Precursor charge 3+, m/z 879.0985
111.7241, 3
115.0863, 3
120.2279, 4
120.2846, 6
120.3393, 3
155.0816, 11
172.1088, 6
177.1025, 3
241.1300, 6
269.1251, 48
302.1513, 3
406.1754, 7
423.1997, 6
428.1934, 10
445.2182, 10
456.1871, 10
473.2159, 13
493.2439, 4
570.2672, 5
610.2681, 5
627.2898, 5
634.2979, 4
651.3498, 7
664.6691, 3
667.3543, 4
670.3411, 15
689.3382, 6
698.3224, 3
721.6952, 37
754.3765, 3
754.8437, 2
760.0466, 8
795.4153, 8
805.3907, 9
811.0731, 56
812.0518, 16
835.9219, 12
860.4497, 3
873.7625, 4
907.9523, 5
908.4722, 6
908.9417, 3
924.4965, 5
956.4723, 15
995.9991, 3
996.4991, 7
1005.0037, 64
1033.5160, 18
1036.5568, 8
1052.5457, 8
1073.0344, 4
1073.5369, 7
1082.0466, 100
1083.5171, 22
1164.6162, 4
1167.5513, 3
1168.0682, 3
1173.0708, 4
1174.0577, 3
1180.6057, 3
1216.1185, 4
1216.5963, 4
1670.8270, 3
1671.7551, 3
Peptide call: GFPGNPGPPGSPGAAGHQGAIGSP(+15.99)GPAGPR
Probability: 0.35
Runners-up: anything else (confidence 0.65)
Labelled peaks: 1082.0466 (y25(2+)) | 1005.0037 (y23(2+)) | 811.0731 (y28(3+)) | 269.1251 (int PGN) | 1033.5160 (y24(2+)) | 956.4723 (y22(2+)) | 473.2159 (b5) | 835.9219 (y19(2+)) | 155.0816 (int PG) | 445.2182 (a5) | 456.1871 (b5-17) | 1052.5457 (y12) | 996.4991 (y23-17(2+)) | 1073.5369 (y25-17(2+)) | 423.1997 (int PGNPG) | 627.2898 (b7) | 610.2681 (b7-17) | 570.2672 (b6) | 924.4965 (y10) | 907.9523 (y21(2+)) | 667.3543 (y7) | 1073.0344 (y25-18(2+)) | 493.2439 (int PGPPGS) | 1216.1185 (y28(2+)) | 1180.6057 (y13) | 302.1513 (b3) | 177.1025 (a2) | 754.3765 (y8) | 1174.0577 (b28-17(2+)) | 995.9991 (y23-18(2+)) | 1670.8270 (y19)

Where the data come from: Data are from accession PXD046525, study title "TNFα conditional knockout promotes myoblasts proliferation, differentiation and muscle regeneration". The sample was sourced from Mus musculus. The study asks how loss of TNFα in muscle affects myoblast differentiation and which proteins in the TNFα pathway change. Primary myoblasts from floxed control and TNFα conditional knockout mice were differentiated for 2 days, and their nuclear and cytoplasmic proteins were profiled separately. Sample details: material: primary myoblasts; genotype: floxed control (Tnf flox); time: 2 days differentiation; extract: nuclear protein fraction. Protein cleavage by trypsin. The mass spectrometer used was Orbitrap Exploris 480, with HCD as the fragmentation method.